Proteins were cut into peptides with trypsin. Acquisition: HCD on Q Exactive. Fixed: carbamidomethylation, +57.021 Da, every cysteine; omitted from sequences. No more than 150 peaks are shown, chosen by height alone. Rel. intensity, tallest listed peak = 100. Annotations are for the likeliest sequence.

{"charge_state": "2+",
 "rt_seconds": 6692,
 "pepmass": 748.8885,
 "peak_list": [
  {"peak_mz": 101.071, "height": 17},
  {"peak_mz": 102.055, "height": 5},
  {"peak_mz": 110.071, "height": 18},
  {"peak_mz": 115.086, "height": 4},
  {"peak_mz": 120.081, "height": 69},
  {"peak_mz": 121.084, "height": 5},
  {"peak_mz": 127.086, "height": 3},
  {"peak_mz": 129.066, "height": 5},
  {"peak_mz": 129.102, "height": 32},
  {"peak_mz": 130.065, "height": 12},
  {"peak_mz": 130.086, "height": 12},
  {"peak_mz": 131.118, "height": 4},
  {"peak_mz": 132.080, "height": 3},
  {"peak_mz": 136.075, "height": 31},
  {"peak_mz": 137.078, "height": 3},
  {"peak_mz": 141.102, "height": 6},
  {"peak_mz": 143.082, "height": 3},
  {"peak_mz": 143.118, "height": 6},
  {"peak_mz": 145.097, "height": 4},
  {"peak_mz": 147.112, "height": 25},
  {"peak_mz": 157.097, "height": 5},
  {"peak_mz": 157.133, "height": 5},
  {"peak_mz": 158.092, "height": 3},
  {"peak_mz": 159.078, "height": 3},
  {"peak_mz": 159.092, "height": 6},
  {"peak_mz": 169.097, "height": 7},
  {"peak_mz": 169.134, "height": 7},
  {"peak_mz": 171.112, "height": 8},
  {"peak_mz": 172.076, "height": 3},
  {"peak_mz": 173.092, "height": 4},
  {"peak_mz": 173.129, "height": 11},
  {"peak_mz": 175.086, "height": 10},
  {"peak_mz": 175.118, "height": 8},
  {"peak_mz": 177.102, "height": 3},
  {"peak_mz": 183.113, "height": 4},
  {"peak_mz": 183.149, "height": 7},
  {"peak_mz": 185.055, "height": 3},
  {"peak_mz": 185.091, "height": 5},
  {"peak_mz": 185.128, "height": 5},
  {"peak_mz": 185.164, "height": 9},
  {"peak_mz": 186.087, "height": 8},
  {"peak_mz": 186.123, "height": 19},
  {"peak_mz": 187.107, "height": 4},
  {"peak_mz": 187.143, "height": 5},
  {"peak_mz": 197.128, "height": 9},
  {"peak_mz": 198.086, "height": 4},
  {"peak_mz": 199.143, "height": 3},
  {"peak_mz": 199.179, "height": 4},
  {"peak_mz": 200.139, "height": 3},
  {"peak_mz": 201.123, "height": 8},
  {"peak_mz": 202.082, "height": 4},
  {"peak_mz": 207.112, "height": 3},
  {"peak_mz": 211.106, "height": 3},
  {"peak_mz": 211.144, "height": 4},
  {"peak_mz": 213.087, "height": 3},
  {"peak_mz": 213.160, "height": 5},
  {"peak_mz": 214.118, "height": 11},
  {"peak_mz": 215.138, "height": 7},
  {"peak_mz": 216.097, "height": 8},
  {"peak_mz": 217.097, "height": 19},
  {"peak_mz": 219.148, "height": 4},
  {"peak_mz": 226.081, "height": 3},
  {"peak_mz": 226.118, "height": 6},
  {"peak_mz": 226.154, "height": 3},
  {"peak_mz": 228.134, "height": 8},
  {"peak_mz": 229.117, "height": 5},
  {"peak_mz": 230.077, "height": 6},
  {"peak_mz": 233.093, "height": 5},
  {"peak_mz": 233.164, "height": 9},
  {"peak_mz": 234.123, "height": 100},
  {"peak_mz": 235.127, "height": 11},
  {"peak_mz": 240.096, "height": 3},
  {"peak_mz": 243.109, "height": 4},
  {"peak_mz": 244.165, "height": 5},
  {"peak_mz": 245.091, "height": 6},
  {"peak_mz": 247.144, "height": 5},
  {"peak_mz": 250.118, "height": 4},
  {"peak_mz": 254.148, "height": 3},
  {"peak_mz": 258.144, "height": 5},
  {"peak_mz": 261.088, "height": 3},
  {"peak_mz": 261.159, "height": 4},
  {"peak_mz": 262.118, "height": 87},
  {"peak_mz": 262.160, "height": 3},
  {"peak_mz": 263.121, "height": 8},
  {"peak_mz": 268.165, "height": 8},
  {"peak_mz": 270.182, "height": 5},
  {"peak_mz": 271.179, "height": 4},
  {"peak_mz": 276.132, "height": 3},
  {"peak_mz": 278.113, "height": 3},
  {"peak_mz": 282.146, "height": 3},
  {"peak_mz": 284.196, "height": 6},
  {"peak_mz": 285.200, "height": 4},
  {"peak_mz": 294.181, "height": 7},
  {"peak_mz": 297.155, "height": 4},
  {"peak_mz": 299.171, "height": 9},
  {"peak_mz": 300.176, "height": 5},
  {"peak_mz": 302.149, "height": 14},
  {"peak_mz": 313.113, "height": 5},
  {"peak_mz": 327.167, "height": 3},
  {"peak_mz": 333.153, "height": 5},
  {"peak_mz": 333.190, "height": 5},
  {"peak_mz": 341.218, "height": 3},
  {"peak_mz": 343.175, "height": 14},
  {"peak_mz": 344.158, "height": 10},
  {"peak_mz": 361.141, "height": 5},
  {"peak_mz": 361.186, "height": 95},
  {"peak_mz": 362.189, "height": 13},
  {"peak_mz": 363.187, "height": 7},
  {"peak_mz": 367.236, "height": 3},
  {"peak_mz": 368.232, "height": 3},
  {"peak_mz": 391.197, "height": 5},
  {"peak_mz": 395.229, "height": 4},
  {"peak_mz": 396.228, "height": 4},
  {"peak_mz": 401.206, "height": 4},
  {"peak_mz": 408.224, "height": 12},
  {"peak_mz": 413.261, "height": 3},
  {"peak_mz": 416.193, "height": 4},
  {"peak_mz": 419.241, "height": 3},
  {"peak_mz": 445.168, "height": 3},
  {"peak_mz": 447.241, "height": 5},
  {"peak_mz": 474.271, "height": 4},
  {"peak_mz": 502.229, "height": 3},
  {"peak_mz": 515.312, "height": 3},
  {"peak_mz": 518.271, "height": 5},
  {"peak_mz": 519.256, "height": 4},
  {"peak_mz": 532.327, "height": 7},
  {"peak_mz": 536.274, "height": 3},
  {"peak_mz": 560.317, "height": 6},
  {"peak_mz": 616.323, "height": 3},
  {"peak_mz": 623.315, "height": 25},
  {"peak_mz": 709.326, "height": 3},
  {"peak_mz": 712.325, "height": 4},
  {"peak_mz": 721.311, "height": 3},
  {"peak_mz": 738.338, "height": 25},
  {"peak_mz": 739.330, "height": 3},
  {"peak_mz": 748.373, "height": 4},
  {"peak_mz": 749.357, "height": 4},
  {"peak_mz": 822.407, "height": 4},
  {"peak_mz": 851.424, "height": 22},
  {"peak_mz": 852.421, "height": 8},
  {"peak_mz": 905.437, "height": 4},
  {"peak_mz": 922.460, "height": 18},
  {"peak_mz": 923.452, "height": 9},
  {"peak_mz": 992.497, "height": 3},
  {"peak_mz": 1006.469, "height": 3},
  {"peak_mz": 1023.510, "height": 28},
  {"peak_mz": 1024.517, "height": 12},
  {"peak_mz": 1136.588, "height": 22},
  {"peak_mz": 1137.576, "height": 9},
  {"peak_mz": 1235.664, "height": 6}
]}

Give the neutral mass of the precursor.
Subtract 1.00728 from the m/z and multiply the result by 2: 1495.762 Da.

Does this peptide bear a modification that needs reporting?
No, none to report.

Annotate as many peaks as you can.
101.071	immonium Q
120.081	immonium F
121.084	immonium F M+1
129.102	y1-18
130.086	y1-17
145.097	int TA-28
147.112	y1
157.133	int AI-28
173.092	int TA
185.128	int AI
185.164	int VL-28
187.143	int LT-28
197.128	int LT-18
198.086	int SQ-18
201.123	int ID-28
213.160	int VL
215.138	int LT
216.097	int SQ
219.148	int FV-28
229.117	int ID
234.123	a2
235.127	a2 M+1
243.109	int QN
245.091	b2-17
247.144	int FV
262.118	b2
263.121	b2 M+1
294.181	y2
333.190	a3
343.175	b3-18
344.158	b3-17
361.186	b3
362.189	b3 M+1
391.197	y3-17
408.224	y3
445.168	int DSQN
474.271	b4
518.271	y4-18
519.256	y4-17
623.315	y5
721.311	y6-17
738.338	y6
851.424	y7
852.421	y7 M+1
905.437	y8-17
922.460	y8
1023.510	y9
1024.517	y9 M+1
1136.588	y10
1235.664	y11

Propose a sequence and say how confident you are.
NFVLTAIDSQNFK (very high, 99%)

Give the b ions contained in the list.
b2, b3 and b4.